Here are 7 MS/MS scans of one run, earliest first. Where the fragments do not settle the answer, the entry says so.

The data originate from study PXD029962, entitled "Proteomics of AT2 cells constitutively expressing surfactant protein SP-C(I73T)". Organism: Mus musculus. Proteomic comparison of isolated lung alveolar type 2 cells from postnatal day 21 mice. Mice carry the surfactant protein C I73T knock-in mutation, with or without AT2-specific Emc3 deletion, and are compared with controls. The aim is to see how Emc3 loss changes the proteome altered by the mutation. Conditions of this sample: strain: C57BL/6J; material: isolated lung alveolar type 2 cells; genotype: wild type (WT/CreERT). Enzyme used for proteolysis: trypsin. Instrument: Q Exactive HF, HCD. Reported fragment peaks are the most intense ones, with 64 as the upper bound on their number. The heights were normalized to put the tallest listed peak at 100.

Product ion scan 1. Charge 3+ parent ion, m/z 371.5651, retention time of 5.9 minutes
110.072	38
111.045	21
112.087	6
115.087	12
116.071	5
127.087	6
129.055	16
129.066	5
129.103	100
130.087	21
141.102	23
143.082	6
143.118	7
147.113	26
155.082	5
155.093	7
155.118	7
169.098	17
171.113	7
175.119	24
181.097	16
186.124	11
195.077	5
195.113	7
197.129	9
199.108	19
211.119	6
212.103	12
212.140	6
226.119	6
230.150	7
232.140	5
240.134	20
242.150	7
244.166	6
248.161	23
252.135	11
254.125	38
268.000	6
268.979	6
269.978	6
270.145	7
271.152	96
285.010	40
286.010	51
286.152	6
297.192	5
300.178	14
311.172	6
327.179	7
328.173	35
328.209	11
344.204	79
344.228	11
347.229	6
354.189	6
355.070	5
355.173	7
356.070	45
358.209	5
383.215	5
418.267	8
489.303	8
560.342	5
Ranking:
  AK(+57.02)KPAAAAVTK - very weak, 25%
  AKK(+57.02)PAAAAVTK - very weak, 10%
Positional isomers that this scan does not fully resolve.
Peak assignments for the first candidate:
  147.113 y1
  248.161 y2
  347.229 y3
  418.267 y4
  489.303 y5
  560.342 y6
  129.103 y1-H2O
  130.087 y1-NH3
  230.150 y2-H2O
  116.071 y2-NH3++
  240.134 b2-NH3

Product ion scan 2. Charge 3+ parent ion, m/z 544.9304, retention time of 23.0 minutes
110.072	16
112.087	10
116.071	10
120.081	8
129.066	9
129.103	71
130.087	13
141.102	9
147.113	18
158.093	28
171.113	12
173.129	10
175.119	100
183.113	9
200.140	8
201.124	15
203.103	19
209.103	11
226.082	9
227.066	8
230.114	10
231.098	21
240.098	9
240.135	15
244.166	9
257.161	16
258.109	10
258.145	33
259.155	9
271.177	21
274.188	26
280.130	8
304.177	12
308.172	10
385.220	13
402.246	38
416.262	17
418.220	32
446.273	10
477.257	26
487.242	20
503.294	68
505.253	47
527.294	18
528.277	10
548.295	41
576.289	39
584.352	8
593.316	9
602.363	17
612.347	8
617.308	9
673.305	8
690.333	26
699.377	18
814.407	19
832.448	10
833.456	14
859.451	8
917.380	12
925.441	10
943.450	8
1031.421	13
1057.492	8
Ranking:
  RFNSANEDN(-17.03)VTQVR - moderate, 70%
Peak assignments:
  175.119 y1
  274.188 y2
  402.246 y3
  503.294 y4
  602.363 y5
  699.377 y6
  814.407 y7
  943.450 y8
  1057.492 y9
  304.177 b2
  418.220 b3
  505.253 b4
  576.289 b5
  690.333 b6
  1031.421 b9
  158.093 y1-NH3
  257.161 y2-NH3
  385.220 y3-NH3
  584.352 y5-H2O
  925.441 y8-H2O
  487.242 b4-H2O
  673.305 b6-NH3
  917.380 b8-NH3
  477.257 a4
  548.295 a5
  173.129 int. VT-CO
  183.113 int. VT-H2O
  201.124 int. VT
  230.114 int. TQ
  112.087 imm(R-NH3)
  120.081 imm(F)

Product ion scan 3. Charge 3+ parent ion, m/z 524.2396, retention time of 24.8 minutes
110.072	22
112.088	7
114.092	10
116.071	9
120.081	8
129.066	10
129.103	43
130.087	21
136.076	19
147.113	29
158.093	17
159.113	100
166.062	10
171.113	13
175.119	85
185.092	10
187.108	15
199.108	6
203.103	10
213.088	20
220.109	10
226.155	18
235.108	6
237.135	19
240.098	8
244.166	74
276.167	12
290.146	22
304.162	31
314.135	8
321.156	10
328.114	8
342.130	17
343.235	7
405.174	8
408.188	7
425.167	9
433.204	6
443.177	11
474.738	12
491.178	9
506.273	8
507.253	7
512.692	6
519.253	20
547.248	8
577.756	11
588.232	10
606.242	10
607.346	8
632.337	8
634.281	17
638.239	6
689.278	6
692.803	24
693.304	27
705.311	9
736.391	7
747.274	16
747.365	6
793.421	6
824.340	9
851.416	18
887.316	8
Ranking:
  SVTEQGAELSNEER with a sodium ion in place of a proton (+21.982 Da) (unlocalised) - strong, 90%
Peak assignments:
  175.119 y1
  304.162 y2
  433.204 y3
  547.248 y4
  634.281 y5
  747.365 y6
  577.756 y10++
  692.803 y12++
  187.108 b2
  824.340 b8
  158.093 y1-NH3
  159.113 a2
  112.088 imm(R-NH3)
  693.304 y12++ 13C

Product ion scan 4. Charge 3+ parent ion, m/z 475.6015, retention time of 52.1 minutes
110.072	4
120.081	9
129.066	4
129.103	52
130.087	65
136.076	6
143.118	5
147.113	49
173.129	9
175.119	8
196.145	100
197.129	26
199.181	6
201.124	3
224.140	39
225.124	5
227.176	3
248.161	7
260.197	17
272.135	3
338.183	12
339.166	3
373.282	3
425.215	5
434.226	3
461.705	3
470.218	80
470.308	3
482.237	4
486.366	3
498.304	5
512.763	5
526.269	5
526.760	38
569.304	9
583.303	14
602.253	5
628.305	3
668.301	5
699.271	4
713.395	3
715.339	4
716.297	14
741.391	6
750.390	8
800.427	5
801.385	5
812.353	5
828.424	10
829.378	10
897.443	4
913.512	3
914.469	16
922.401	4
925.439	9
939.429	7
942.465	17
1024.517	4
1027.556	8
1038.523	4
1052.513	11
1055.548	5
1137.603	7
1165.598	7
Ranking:
  QLNSGADRD(-18.01)LLIK - weak, 40%
  QLNSGAD(-18.01)RDLLIK - very weak, 30%
  QLNS(-18.01)GADRDLLIK - very weak, 15%
Positional isomers that this scan does not fully resolve.
Peak assignments for the first candidate:
  147.113 y1
  260.197 y2
  373.282 y3
  486.366 y4
  939.429 b9
  470.218 b9++
  1052.513 b10
  526.760 b10++
  1165.598 b11
  583.303 b11++
  129.103 y1-H2O
  130.087 y1-NH3
  224.140 b2-H2O
  225.124 b2-NH3
  338.183 b3-H2O
  339.166 b3-NH3
  425.215 b4-H2O
  482.237 b5-H2O
  668.301 b7-H2O
  922.401 b9-NH3
  461.705 b9-NH3++
  1024.517 a10
  1137.603 a11
  129.066 int. GA
  199.181 int. LL-CO
  227.176 int. LL
  272.135 int. DR

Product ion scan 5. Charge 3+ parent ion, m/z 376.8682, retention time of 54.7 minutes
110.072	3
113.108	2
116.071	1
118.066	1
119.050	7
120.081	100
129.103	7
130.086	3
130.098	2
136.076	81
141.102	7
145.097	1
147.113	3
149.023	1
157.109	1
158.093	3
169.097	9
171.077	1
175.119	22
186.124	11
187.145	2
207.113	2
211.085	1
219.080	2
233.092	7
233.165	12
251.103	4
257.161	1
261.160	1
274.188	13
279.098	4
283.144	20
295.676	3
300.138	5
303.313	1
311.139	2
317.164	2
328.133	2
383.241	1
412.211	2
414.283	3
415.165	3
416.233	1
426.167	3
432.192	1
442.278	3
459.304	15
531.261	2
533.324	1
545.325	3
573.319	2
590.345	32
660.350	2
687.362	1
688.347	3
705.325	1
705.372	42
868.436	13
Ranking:
  IFYDMK(+57.02)VR - moderate, 75%
Peak assignments:
  175.119 y1
  274.188 y2
  459.304 y3
  590.345 y4
  295.676 y4++
  705.372 y5
  868.436 y6
  261.160 b2
  157.109 y1-H2O
  158.093 y1-NH3
  257.161 y2-NH3
  442.278 y3-NH3
  573.319 y4-NH3
  687.362 y5-H2O
  688.347 y5-NH3
  233.165 a2
  251.103 int. YD-CO
  279.098 int. YD
  283.144 int. FY-CO
  311.139 int. FY
  317.164 int. MK(+57.02)
  416.233 int. MK(+57.02)V
  426.167 int. FYD
  432.192 int. DMK(+57.02)
  531.261 int. DMK(+57.02)V
  120.081 imm(F)
  136.076 imm(Y)

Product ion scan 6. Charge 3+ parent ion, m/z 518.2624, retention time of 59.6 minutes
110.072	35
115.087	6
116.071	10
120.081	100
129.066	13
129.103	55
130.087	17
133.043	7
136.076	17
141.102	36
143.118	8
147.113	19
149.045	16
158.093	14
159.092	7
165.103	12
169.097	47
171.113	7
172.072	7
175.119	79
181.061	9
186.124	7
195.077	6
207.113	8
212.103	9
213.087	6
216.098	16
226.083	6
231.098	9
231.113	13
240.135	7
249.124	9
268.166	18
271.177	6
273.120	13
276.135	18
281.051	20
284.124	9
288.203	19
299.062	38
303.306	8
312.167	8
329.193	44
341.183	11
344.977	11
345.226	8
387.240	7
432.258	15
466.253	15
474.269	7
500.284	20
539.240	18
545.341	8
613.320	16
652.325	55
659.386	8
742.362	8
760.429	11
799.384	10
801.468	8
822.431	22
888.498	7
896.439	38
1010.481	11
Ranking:
  PAVFQNPGEFHPGR - very strong, 99%
Backbone bonds with an ion: 10 of 13
Peak assignments:
  175.119 y1
  329.193 y3
  165.103 y3++
  466.253 y4
  613.320 y5
  742.362 y6
  799.384 y7
  896.439 y8
  1010.481 y9
  169.097 b2
  268.166 b3
  158.093 y1-NH3
  312.167 y3-NH3
  141.102 a2
  143.118 int. AV-CO
  171.113 int. AV
  212.103 int. NP
  276.135 int. FQ
  284.124 int. PGE
  110.072 imm(H)
  120.081 imm(F)

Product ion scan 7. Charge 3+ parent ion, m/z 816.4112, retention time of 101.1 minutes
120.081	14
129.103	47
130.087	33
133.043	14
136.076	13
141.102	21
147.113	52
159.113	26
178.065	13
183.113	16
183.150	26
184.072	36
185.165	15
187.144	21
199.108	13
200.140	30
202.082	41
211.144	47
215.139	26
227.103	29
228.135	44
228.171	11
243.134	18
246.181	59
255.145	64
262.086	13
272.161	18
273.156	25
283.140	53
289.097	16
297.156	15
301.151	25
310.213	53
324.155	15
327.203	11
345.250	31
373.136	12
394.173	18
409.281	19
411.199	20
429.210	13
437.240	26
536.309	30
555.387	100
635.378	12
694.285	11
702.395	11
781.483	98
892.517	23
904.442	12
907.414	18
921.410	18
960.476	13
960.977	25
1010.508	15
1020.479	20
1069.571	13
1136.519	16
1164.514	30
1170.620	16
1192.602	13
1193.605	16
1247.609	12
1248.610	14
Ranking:
  GGSVQVLEDQELTC(+57.02)QPEPLVVK, carrying a sodium ion in place of a proton (+21.982 Da) at an undetermined site - strong, 90%
Peak assignments:
  147.113 y1
  246.181 y2
  345.250 y3
  555.387 y5
  781.483 y7
  1069.571 y9
  1170.620 y10
  960.476 y16++
  202.082 b3
  301.151 b4
  429.210 b5
  1164.514 b11
  129.103 y1-H2O
  130.087 y1-NH3
  228.171 y2-H2O
  892.517 y8-NH3
  184.072 b3-H2O
  283.140 b4-H2O
  411.199 b5-H2O
  273.156 a4
  1136.519 a11
  310.213 int. PLV
  324.155 int. PEP
  327.203 int. VQV
  373.136 int. EDQ
  409.281 int. PLVV
  437.240 int. PEPL
  536.309 int. PEPLV
  635.378 int. PEPLVV
  133.043 imm(C(cam))
  960.977 y16++ 13C